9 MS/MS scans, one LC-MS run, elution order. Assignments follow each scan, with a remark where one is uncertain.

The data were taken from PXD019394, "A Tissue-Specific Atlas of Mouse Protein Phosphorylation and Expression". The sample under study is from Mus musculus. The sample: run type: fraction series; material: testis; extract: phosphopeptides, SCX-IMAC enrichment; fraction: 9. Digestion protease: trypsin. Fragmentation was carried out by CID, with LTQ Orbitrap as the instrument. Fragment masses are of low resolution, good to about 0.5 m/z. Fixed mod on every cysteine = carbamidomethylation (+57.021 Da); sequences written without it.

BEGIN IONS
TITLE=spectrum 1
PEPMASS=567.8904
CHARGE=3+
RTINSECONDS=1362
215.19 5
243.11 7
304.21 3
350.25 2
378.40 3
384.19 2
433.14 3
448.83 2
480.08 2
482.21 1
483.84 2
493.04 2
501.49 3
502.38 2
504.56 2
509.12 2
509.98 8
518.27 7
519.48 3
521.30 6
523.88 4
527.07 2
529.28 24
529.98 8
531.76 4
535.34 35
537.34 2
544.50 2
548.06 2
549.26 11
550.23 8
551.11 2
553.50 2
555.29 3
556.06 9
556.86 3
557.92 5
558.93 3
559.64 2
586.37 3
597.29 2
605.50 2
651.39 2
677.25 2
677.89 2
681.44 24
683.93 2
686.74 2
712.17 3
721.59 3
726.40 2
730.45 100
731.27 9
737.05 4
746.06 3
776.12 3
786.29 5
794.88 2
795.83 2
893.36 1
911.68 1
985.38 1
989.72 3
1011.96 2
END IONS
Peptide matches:
1) LESGRADS[Phospho]EDEEER	75%
2) LES[Phospho]GRADSEDEEER	20%
Protein match: Polycomb group RING finger protein 6 (Pcgf6, Q99NA9); Residues: 111-124
Fragment annotation for the leading candidate: 730.45 y_12++; 535.34 prec-H3PO4+++; 681.44 y_12-H3PO4++; 243.11 b_2; 215.19 a_2; 746.06 y_13-H3PO4++; 304.21 y_2; 433.14 y_3; 448.83 b_8++; 686.74 y_11++

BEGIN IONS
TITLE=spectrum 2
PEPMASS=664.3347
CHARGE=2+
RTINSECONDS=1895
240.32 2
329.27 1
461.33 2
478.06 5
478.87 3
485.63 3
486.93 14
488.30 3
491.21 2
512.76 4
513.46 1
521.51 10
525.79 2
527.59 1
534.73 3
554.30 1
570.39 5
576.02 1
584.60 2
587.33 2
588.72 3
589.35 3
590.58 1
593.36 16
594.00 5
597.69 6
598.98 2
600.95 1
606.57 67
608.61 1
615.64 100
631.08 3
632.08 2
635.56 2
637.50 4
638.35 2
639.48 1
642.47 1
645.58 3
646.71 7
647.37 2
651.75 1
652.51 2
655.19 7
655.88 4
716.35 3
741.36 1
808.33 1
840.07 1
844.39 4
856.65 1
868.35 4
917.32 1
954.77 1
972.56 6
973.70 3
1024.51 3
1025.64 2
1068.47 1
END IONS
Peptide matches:
1) STS[Phospho]QKEVTVLR	75%
2) S[Phospho]TSQKEVTVLR	20%
Protein match: Acrosomal protein KIAA1210 (Kiaa1210, E9Q0C6); Residues: 415-425
Fragment annotation for the leading candidate: 615.64 prec-H3PO4++; 486.93 y_8++; 521.51 y_9-H3PO4++; 972.56 y_8; 844.39 y_7; 716.35 y_6; 488.30 y_4; 973.70 y_8 13C

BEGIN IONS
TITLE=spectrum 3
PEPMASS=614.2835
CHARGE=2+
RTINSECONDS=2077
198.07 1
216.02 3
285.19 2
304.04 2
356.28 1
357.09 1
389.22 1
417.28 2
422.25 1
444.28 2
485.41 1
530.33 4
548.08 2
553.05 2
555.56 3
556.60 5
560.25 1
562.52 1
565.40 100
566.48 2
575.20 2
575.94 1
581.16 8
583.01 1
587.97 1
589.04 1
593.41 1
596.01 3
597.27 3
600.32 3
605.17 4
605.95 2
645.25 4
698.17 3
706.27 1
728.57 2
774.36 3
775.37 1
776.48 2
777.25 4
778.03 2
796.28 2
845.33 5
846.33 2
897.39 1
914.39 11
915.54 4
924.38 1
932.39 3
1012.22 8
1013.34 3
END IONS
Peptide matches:
1) SKS[Phospho]AEDLLER	55%
2) S[Phospho]KSAEDLLER	45%
Protein match: Protein Shroom3 (Shroom3, Q9QXN0); Residues: 1217-1226
Fragment annotation for the leading candidate: 565.40 prec-H3PO4++; 914.39 y_8-H3PO4; 1012.22 y_8; 845.33 y_7; 645.25 y_5; 530.33 y_4; 605.17 prec-H2O++; 915.54 y_8-H3PO4 13C; 216.02 b_2; 1013.34 y_8 13C; 698.17 b_6; 774.36 y_6; 600.32 b_6-H3PO4; 846.33 y_7 13C; 417.28 y_3; 775.37 y_6 13C

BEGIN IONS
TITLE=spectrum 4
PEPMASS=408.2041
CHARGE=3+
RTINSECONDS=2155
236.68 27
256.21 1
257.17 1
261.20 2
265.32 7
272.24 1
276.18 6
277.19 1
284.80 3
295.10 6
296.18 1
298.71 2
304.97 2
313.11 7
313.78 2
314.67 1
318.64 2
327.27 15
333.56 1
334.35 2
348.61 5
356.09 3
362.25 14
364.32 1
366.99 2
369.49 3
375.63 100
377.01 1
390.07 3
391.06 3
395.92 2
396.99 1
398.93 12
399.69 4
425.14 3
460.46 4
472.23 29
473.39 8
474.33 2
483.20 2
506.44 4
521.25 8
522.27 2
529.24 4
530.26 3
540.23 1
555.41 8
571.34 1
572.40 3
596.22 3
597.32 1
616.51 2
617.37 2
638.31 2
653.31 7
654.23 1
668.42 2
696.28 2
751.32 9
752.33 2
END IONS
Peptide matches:
1) LYHS[Phospho]LGPVTR	99%
Precursor mass error: -0.2 ppm; Explained intensity: 65%; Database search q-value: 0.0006; Protein match: Ras-specific guanine nucleotide-releasing factor RalGPS2 (Ralgps2, Q9ERD6); Residues: 426-435; Stretches of unproven order: Y2-L5, P7-V8, T9-R10
Fragment annotation: 375.63 prec-H3PO4+++; 472.23 y_4; 236.68 y_4++; 327.27 b_6-H3PO4++; 751.32 b_6; 473.39 y_4 13C; 555.41 y_9++; 653.31 b_6-H3PO4; 265.32 y_5++; 276.18 y_2; 529.24 y_5; 506.44 y_9-H3PO4++; 596.22 b_5-H3PO4; 298.71 b_5-H3PO4++; 752.33 b_6 13C; 654.23 b_6-H3PO4 13C; 597.32 b_5-H3PO4 13C

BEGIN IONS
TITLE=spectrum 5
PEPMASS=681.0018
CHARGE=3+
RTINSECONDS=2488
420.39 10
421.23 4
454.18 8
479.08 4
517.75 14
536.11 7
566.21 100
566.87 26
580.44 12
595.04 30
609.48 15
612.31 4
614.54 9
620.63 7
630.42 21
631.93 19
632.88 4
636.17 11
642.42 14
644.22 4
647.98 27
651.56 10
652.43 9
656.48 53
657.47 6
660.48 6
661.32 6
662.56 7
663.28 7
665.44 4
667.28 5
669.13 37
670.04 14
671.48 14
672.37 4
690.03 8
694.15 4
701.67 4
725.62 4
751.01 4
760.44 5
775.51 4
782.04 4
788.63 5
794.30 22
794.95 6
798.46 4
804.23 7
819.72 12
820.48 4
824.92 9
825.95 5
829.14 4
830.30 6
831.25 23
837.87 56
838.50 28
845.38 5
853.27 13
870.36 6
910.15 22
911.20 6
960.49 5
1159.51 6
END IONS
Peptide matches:
1) [Gln->pyro-Glu]-QAALSSLQAGPPPS[Phospho]PSTGRR	50%
2) [Gln->pyro-Glu]-QAALSSLQAGPPPSPS[Phospho]TGRR	30%
3) [Gln->pyro-Glu]-QAALSSLQAGPPPSPST[Phospho]GRR	20%
Fragment annotation for the leading candidate: 566.21 y_10++; 837.87 y_16++; 595.04 y_11++; 794.30 y_15++; 630.42 y_12++; 517.75 y_9++ or y_10-H3PO4++; 853.27 b_9; 636.17 b_14-H3PO4++ or b_7-H2O; 454.18 b_5; 751.01 y_14++

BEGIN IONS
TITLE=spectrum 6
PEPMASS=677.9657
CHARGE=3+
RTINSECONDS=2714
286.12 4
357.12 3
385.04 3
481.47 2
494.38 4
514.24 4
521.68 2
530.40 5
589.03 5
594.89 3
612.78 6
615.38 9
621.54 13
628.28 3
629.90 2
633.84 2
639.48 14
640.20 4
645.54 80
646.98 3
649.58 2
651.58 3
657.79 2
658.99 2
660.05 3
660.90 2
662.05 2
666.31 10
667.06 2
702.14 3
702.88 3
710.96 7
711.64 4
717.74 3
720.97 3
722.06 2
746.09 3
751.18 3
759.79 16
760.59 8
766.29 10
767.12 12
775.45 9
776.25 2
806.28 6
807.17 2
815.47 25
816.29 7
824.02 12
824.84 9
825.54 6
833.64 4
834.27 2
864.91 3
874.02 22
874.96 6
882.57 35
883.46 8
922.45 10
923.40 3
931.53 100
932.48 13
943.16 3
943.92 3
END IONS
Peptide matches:
1) GLDVES[Phospho]YES[Phospho]LERPLHK	65%
2) GLDVESY[Phospho]ES[Phospho]LERPLHK	35%
Protein match: Inactive tyrosine-protein kinase PEAK1 (Peak1, Q69Z38); Residues: 1198-1213
Fragment annotation for the leading candidate: 931.53 y_14++; 645.54 prec-H3PO4+++; 882.57 y_14-H3PO4++; 815.47 y_12-H2O++; 874.02 y_13++; 759.79 y_11++; 621.54 y_14+++; 922.45 y_14-H2O++; 775.45 y_12-H3PO4++; 710.96 y_11-H3PO4++; 530.40 y_8++; 286.12 b_3; 494.38 y_4; 514.24 b_5; 720.97 b_12-H3PO4++; 594.89 y_9++

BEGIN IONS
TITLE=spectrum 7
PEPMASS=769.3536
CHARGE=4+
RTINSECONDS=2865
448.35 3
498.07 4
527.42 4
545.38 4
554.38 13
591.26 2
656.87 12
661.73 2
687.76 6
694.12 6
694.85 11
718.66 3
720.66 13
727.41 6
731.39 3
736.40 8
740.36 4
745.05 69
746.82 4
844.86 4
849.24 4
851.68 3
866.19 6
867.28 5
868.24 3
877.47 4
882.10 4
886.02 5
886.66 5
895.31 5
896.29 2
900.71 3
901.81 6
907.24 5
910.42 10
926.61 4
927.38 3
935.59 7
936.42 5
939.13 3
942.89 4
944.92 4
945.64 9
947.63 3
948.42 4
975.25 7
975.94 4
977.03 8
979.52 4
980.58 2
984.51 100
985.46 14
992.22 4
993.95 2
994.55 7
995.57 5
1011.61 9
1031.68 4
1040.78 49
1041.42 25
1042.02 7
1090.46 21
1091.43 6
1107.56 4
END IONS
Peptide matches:
1) IKPVTENLVLPSHTGFCQSS[Phospho]GDEALS[Phospho]K	50%
2) IKPVTENLVLPSHTGFCQS[Phospho]SGDEALS[Phospho]K	25%
3) IKPVTENLVLPSHTGFCQS[Phospho]S[Phospho]GDEALSK	10%
Protein match: Transcriptional regulator ATRX (Atrx, Q61687); Residues: 1205-1231
Fragment annotation for the leading candidate: 984.51 y_17++; 745.05 prec-H3PO4++++; 1040.78 y_18++; 1090.46 y_19++; 554.38 b_10++; 656.87 y_17+++; 1011.61 b_18++; 977.03 b_26+++; 994.55 b_9; 995.57 b_9 13C; 1107.56 b_10

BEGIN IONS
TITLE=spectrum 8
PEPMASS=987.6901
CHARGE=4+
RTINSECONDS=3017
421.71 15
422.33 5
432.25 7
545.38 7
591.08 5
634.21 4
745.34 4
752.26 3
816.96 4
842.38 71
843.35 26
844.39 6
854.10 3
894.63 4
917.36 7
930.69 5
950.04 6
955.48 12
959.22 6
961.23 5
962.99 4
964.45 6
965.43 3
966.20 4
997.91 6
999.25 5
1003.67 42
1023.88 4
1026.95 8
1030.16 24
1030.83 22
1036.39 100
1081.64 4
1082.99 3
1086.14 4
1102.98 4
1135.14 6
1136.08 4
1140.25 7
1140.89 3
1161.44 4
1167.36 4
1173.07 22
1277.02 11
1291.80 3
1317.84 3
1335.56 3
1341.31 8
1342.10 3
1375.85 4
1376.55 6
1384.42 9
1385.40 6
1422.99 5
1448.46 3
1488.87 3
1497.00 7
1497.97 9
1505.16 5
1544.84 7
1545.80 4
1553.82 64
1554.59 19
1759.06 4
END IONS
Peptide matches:
1) LKEIFQYTHQTLES[Phospho]DS[Phospho]EDEVQSPQIPAELPCR	25%
2) LKEIFQYTHQT[Phospho]LES[Phospho]DSEDEVQSPQIPAELPCR	10%
3) LKEIFQYTHQT[Phospho]LESDS[Phospho]EDEVQSPQIPAELPCR	10%
4) LKEIFQYT[Phospho]HQTLES[Phospho]DSEDEVQSPQIPAELPCR	5%
Fragment annotation for the leading candidate: 1036.39 b_25+++; 842.38 y_7; 1553.82 b_25++; 1003.67 b_25-H3PO4+++ or y_25-H2O+++; 843.35 y_7 13C; 1030.16 b_25-H2O+++; 1173.07 b_29+++; 421.71 y_7++; 955.48 y_8; 1277.02 b_20++; 1384.42 b_23-H3PO4++ or b_22++; 1341.31 b_21++; 545.38 y_4; 432.25 y_3; 745.34 y_6; 1448.46 b_24-H3PO4++; 1335.56 b_22-H3PO4++

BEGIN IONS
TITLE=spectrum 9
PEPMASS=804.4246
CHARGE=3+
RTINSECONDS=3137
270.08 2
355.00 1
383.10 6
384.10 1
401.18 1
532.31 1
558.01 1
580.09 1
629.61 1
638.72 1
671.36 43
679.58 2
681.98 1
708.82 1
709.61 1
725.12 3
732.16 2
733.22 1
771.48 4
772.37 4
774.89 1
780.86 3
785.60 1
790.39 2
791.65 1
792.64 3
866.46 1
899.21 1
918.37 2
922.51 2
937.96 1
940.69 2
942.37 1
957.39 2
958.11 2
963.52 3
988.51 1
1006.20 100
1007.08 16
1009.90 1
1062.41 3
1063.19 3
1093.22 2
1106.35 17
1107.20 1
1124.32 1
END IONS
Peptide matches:
1) SLSLPPTLPQREEPEWFSVAK	90%
Precursor mass error: -0.5 ppm; Explained intensity: 70%; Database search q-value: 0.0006; Protein match: Acrosomal protein KIAA1210 (Kiaa1210, E9Q0C6); Residues: 1603-1623; Stretches of unproven order: S1-L2, P6-E13, P14-K21
Fragment annotation: 1006.20 y_17++; 671.36 y_17+++; 1106.35 y_19++; 383.10 b_4-H2O; 963.52 y_8; 1062.41 y_18++; 725.12 b_13++; 957.39 y_16++; 384.10 b_4-H2O 13C